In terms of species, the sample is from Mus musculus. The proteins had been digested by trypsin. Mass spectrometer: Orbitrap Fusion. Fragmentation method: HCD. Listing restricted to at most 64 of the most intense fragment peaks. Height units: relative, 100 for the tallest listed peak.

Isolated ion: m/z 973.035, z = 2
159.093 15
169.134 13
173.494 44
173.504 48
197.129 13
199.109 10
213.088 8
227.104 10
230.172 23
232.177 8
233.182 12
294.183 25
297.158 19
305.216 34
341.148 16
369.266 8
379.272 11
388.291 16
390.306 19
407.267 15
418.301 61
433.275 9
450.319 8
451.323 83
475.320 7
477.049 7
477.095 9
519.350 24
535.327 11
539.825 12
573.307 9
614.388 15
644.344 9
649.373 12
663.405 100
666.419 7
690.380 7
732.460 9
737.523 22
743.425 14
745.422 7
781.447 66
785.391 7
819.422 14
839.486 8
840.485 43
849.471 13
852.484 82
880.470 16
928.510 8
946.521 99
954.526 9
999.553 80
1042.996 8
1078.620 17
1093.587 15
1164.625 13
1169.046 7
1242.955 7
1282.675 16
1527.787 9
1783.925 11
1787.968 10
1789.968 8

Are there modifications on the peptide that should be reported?
Yes - a TMTpro tag on the N-terminus and a TMTpro tag on K12.

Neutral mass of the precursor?
Using (m/z − 1.00728) × 2, the mass is 1944.055 Da.

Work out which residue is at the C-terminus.
Lysine [K].

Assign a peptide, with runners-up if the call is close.
#1 (tmtpro)-ITFDAFPGEPDK(tmtpro), probability 99%

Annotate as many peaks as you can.
663.41 → y3
946.52 → y6
451.32 → y1
852.48 → b5
999.55 → b6
781.45 → b4
418.30 → b1
305.22 → cleaved tag
519.35 → b2
390.31 → a1
1282.68 → b9
1093.59 → y7
1164.63 → y8
849.47 → y5
227.10 → int(EP)
199.11 → int(EP-CO)
1527.79 → y11
928.51 → y6-H2O
213.09 → int(PD)
666.42 → b3

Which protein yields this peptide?
Aminoacyl tRNA synthase complex-interacting multifunctional protein 1 (Aimp1, P31230), residues 249 to 260.

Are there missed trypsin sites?
Zero missed sites.